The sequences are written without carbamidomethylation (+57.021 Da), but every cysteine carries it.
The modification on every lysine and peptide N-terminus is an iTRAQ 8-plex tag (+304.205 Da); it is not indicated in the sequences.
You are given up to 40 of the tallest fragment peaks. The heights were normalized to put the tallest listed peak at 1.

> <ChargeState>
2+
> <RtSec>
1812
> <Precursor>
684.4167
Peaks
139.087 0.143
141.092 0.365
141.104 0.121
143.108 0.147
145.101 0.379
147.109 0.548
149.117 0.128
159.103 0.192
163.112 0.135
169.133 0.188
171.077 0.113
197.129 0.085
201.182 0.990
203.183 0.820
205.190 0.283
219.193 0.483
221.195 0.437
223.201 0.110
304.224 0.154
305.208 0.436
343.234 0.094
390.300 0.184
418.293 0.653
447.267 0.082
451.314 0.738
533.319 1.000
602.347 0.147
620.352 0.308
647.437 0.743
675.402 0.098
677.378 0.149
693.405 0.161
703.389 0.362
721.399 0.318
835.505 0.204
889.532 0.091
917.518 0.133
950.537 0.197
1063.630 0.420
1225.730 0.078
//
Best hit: IDSTPVK (98%)
PTMs: only the fixed ones; Formula: C47[13C]14H106N14[15N]2O18; Precursor mass error: -6.8 ppm; Matched intensity: 46%; Bond coverage: 5 of 6; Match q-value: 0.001; Measured neutral mass: 1366.819 Da; Residues whose order the peaks leave open: P5-V6
Labelled peaks: [(533.319, "b2"), (647.437, "y3"), (451.314, "y1"), (418.293, "b1"), (305.208, "intact tag"), (703.389, "b4-H2O"), (721.399, "b4"), (620.352, "b3"), (835.505, "y5"), (950.537, "y6"), (390.300, "a1"), (693.405, "a4"), (602.347, "b3-H2O"), (917.518, "b6"), (675.402, "parent-H2O²⁺")]

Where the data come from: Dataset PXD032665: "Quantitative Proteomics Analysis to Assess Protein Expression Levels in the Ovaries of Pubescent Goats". The material is from Capra hircus. Experimental condition: strain: Anhui white goat; material: ovary; itraq mix: prepubertal and pubertal ovaries. Digestion: trypsin. The spectra were recorded on Q Exactive HF.